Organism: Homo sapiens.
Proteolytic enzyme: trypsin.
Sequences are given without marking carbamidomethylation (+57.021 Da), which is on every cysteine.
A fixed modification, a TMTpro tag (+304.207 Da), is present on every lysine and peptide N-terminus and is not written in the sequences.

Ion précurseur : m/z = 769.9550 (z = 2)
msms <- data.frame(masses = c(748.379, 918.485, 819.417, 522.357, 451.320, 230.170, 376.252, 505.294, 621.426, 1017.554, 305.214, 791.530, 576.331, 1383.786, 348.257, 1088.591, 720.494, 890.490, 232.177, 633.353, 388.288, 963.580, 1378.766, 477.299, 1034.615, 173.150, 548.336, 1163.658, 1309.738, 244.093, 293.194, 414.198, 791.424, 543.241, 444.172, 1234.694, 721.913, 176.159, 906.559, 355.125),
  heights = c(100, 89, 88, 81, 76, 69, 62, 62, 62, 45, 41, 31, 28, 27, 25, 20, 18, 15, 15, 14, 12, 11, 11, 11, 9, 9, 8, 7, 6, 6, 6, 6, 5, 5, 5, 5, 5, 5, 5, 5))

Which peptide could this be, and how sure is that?
AEAGDAVVAK - very high

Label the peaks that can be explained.
int. AGD at 244.093 | cleaved tag at 305.214 | a1 at 348.257 | b1 at 376.252 | y1 at 451.320 | a2 at 477.299 | b2 at 505.294 | y2 at 522.357 | a3 at 548.336 | b3 at 576.331 | y3 at 621.426 | b4 at 633.353 | y4 at 720.494 | b5 at 748.379 | a6 at 791.424 | y5 at 791.530 | b6 at 819.417 | a7 at 890.490 | y6 at 906.559 | b7 at 918.485 | y7 at 963.580 | b8 at 1017.554 | y8 at 1034.615 | b9 at 1088.591 | y9 at 1163.658

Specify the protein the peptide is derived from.
Mitochondrial import inner membrane translocase subunit Tim29 (TIMM29, Q9BSF4), residues 15 to 24.

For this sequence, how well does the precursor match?
m/z (calc) = 769.9553; error = -0.4 ppm.

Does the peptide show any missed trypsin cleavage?
Missed cleavages: none.

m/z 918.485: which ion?
The peak at m/z 918.485 comes from b7, that is, the first 7 residues (AEAGDAV), charge 1+.